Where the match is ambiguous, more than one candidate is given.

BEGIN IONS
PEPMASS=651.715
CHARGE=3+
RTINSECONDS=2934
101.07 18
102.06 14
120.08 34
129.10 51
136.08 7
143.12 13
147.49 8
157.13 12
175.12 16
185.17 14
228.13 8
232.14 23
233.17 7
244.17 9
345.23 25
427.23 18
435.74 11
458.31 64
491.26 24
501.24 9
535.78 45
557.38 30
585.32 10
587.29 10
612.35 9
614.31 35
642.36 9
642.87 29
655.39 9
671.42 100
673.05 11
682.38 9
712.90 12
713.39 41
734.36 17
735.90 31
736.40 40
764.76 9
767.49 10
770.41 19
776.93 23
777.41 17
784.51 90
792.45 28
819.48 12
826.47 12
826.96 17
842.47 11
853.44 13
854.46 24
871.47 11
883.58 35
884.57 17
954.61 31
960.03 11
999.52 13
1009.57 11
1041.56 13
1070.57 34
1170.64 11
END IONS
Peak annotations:
ion	m/z
immonium Q	101.07
y1	175.12
int(LN)	228.13
y2	232.14
y3	345.23
y4	458.31
b5	501.24
y5	557.38
b6	614.31
y6	671.42
b7	713.39
y7-NH3	767.49
b8	770.41
y7	784.51
b9-H2O	853.44
b9	871.47
y8	883.58
y9	954.61
b10	999.52
b11	1070.57
Top candidate: TPSSQIVGTQAVLNVLLGR (high, 98%)
Modifications: none | Monoisotopic mass: 1952.1055 Da | Share of listed intensity explained: 48% | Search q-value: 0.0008 | Order not fixed by the main ion series: T1-Q5

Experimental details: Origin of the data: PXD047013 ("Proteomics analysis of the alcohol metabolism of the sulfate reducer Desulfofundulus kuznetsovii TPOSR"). In terms of species, the sample is from Desulfofundulus sp. TPOSR. Experimental condition: strain: TPOSR (DSM 110707); genome: GCF_011393055.1; material: cells; treatment: lactate (20 mM) as electron donor; time: mid-exponential phase. The proteins were cleaved with trypsin. The fragmentation method was HCD, and the measurements were made on Orbitrap Exploris 480.